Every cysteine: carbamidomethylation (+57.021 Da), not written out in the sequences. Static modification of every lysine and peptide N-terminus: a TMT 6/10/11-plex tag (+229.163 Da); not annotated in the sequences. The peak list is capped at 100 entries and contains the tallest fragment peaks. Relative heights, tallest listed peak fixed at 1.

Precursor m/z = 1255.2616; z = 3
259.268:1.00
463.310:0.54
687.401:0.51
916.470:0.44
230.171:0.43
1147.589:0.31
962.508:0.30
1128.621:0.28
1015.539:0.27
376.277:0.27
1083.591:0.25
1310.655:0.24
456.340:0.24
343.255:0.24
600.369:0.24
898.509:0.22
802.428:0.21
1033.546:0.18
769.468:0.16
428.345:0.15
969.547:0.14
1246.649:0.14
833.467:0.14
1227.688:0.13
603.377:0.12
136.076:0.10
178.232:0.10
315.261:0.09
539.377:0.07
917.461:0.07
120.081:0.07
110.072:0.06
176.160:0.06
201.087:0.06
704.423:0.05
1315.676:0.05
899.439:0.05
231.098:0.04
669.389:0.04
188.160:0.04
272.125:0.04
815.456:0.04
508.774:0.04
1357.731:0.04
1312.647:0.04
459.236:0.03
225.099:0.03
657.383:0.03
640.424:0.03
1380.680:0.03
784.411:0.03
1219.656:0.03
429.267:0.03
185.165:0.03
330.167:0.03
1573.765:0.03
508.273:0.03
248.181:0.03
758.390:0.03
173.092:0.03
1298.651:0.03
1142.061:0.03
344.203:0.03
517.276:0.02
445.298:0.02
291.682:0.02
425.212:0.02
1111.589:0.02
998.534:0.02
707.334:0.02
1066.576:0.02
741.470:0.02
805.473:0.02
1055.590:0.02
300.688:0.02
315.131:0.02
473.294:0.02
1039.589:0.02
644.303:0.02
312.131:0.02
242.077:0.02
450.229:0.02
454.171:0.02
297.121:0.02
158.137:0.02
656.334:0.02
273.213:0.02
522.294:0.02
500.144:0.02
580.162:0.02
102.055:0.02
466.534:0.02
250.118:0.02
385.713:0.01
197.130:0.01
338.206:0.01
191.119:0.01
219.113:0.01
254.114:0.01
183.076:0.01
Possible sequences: {"IM(ox)TEEANYCIAEAFNSGCTEVLVNDSHSK": 0.90}
PTMs: oxidation on M2
Elemental formula: C153[13C]8H253N39[15N]2O56S3
Monoisotopic mass: 3762.7581 Da
Intensity explained: 46%
Backbone bonds with an ion: 10 of 28
Source protein: D-aminopeptidase (dppA, P26902)
Neutral mass: 3762.763 Da
Order not fixed by the main ion series: M2-E20
Assigned peaks:
  376.277 y1
  463.310 y2
  600.369 y3
  300.688 y3++
  687.401 y4
  344.203 y4++
  802.428 y5
  916.470 y6
  1015.539 y7
  508.273 y7++
  1128.621 y8
  1227.688 y9
  343.255 b1
  445.298 y2-H2O
  291.682 y3-H2O++
  669.389 y4-H2O
  784.411 y5-H2O
  899.439 y6-NH3
  450.229 y6-NH3++
  1111.589 y8-NH3
  315.261 a1
  254.114 internal AEA-H2O
  272.125 internal AEA
  297.121 internal EAN-H2O
  312.131 internal SHS
  315.131 internal EAN
  330.167 internal TEV
  454.171 internal NDSH
  102.055 immonium E
  110.072 immonium H
  120.081 immonium F
  136.076 immonium Y
  230.171 whole tag

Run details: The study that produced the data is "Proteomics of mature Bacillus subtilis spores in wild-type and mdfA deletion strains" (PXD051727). Sampled organism(s): Bacillus subtilis PY79. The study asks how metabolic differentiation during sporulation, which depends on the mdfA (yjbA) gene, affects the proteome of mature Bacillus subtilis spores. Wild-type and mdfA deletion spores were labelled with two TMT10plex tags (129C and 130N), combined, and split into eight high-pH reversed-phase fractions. Experimental condition: strain: PY79; material: mature spores; extract: high pH reversed-phase peptide fraction; fraction: 3. Protein cleavage by trypsin. Tandem mass spectra were obtained on Orbitrap Fusion.